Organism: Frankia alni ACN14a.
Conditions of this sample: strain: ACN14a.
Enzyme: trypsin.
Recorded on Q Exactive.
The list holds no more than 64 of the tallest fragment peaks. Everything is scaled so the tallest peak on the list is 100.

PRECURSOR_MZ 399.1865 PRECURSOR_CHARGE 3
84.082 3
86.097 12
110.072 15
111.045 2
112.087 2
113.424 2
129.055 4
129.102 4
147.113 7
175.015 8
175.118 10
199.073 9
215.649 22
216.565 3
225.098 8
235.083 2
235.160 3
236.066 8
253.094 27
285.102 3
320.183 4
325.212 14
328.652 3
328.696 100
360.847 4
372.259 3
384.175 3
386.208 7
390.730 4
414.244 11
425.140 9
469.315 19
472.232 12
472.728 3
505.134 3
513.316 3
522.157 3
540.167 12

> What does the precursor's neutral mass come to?
Neutral mass = 3 × (m/z − 1.00728) = 1194.538 Da.

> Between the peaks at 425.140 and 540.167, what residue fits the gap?
Gap 115.027: aspartate (D), residue mass 115.027.

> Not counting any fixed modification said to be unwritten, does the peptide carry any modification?
No modification to report.

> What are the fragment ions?
immonium H (110.07); immonium R-17 (112.09); y1 (175.12); y3^2 (215.65); a2 (225.10); b2-18 (235.08); b2 (253.09); y5-17^2 (320.18); y5^2 (328.70); y6^2 (386.21); b4 (425.14); y8^2 (472.23); b5-18 (522.16); b5 (540.17)

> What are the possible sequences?
DHGDDPEVRR [0.99]

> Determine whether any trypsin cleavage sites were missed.
1: after R9.